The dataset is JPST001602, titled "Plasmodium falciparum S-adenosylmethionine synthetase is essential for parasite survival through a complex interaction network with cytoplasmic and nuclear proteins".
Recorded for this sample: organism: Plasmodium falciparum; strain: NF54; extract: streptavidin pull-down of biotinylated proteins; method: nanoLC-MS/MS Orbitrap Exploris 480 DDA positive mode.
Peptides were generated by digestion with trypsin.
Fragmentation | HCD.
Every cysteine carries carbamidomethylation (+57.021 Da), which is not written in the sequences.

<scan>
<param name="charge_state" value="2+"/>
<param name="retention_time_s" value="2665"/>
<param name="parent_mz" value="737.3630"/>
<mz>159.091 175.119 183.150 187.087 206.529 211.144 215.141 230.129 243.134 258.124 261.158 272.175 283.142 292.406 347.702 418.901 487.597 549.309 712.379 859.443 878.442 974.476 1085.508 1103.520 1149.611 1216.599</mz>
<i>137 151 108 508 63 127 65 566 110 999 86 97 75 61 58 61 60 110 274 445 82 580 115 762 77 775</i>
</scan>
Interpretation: AWLEDFYNFIR
Conf.: high
PTMs: none
Precursor error: +1.8 ppm
Bond coverage: 7 of 10
Observed mass: 1472.711 Da
Residues whose order the peaks leave open: A1-W2, N8-I10
Annotation:
159.091,imm(W)
175.119,y1
215.141,LE-CO internal
230.129,a2
243.134,LE internal
258.124,b2
261.158,FI internal
549.309,y4
712.379,y5
859.443,y6
974.476,y7
1085.508,y8-H2O
1103.520,y8
1216.599,y9